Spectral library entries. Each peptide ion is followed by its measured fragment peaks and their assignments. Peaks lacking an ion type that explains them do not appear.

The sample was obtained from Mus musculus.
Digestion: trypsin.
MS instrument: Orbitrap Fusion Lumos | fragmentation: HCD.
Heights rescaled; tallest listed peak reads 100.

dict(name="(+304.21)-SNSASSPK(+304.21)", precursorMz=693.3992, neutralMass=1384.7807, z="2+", mass_to_charge=[305.21, 388.24, 392.25, 451.32, 506.29, 548.37, 565.32, 593.32, 635.40, 636.36, 664.36, 684.39, 684.88, 722.44, 723.40, 733.38, 751.39, 793.48, 810.43, 820.41, 838.42, 880.51, 977.52, 994.55], abundance=[27, 4, 19, 13, 11, 100, 5, 15, 22, 9, 24, 12, 12, 33, 7, 5, 30, 15, 12, 19, 50, 9, 4, 9], assignment=["tag ion", "y5-H2O 2+", "b1", "y1", "b2", "y2", "a3", "b3", "y3", "a4", "b4", "prec-H2O 2+", "prec-NH3 2+", "y4", "a5", "b5-H2O", "b5", "y5", "a6", "b6-H2O", "b6", "y6", "y7-NH3", "y7"])
Conf.: almost certain

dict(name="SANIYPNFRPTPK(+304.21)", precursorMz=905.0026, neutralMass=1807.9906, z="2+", mass_to_charge=[136.08, 159.08, 212.10, 245.12, 273.12, 305.21, 358.21, 359.17, 386.20, 451.32, 515.27, 548.37, 573.84, 622.36, 630.88, 712.41, 746.47, 768.95, 825.97, 861.49, 885.55, 896.49, 902.57, 1035.53, 1049.64, 1063.53, 1163.69, 1243.72, 1260.74, 1423.81], abundance=[5, 12, 4, 8, 60, 6, 28, 6, 24, 9, 8, 41, 4, 7, 22, 14, 25, 5, 13, 6, 6, 7, 5, 6, 8, 21, 4, 16, 100, 32], assignment=["immonium Y", "b2", "PN internal", "a3", "b3", "tag ion", "a4", "PNF internal", "b4", "y1", "PNFR internal", "y2", "y7-NH3 2+", "y8-NH3 2+", "y8 2+", "y9 2+", "y4", "y10 2+", "y11 2+", "y12 2+", "y5-NH3", "prec-NH3 2+", "y5", "a9", "y6", "b9", "y7", "y8-NH3", "y8", "y9"])
Conf.: almost certain

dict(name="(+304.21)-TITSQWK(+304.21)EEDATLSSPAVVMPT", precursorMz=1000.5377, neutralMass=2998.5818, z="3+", mass_to_charge=[141.10, 159.09, 169.10, 185.09, 199.11, 201.11, 217.12, 229.10, 256.13, 268.17, 305.21, 330.15, 343.16, 348.16, 355.20, 367.23, 406.26, 519.35, 620.40, 707.43, 727.44, 791.96, 806.42, 817.48, 835.49, 856.48, 913.99, 949.51, 991.03, 1021.56, 1047.58, 1056.58, 1091.09, 1100.10, 1134.61, 1143.61, 1227.66], abundance=[7, 7, 22, 4, 4, 3, 100, 3, 7, 17, 5, 3, 3, 12, 4, 5, 10, 11, 11, 7, 33, 17, 2, 3, 18, 17, 39, 25, 27, 4, 10, 20, 14, 16, 24, 11, 8], assignment=["PA-CO internal", "immonium W", "PA internal", "SP internal", "y2-H2O", "MP-CO internal", "y2", "MP internal", "SPA internal", "PAV internal", "tag ion", "y3-H2O", "SSPA internal", "y3", "SPAV internal", "PAVV internal", "b1", "b2", "b3", "b4", "b7 2+", "b8 2+", "K(+304.21)EED internal", "b5-H2O", "b5", "b9 2+", "b10 2+", "b11 2+", "b12-H2O 2+", "b6", "b13-H2O 2+", "b13 2+", "b14-H2O 2+", "b14 2+", "b15-H2O 2+", "b15 2+", "b17 2+"])
Conf.: almost certain